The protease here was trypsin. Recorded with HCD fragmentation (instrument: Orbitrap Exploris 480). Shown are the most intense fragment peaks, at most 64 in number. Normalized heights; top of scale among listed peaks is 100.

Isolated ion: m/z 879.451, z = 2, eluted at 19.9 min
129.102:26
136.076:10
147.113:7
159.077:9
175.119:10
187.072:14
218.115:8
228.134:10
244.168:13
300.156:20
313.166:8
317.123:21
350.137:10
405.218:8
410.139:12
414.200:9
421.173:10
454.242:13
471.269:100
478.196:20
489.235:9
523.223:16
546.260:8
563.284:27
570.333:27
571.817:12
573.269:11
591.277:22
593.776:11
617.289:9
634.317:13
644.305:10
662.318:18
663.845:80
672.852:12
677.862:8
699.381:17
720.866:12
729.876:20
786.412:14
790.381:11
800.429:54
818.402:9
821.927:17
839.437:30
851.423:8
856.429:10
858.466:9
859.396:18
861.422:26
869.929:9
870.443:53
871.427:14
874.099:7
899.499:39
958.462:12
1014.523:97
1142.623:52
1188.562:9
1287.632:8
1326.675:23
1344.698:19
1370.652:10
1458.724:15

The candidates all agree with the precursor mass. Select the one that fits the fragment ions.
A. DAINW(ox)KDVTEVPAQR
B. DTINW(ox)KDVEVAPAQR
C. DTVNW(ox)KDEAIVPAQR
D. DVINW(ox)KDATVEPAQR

Choice A, DAINW(ox)KDVTEVPAQR. Tally of matched b and y ions: 23 for A, 5 for B, 7 for C and 8 for D.

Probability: 0.90
Matched peaks:
159.08	a2
175.12	y1
187.07	b2
228.13	int IN
300.16	b3
317.12	int NW(ox)
414.20	b4
454.24	y4-NH3
471.27	y4
570.33	y5
571.82	y10²⁺
644.31	b11²⁺
663.85	y11-H2O²⁺
672.85	y11²⁺
699.38	y6
720.87	y12-H2O²⁺
729.88	y12²⁺
786.41	y13²⁺
800.43	y7
821.93	y14²⁺
859.40	b7
870.44	precursor-H2O²⁺
899.50	y8
958.46	b8
1014.52	y9
1142.62	y10
1188.56	b10
1287.63	b11
1326.68	y11-H2O
1344.70	y11
1458.72	y12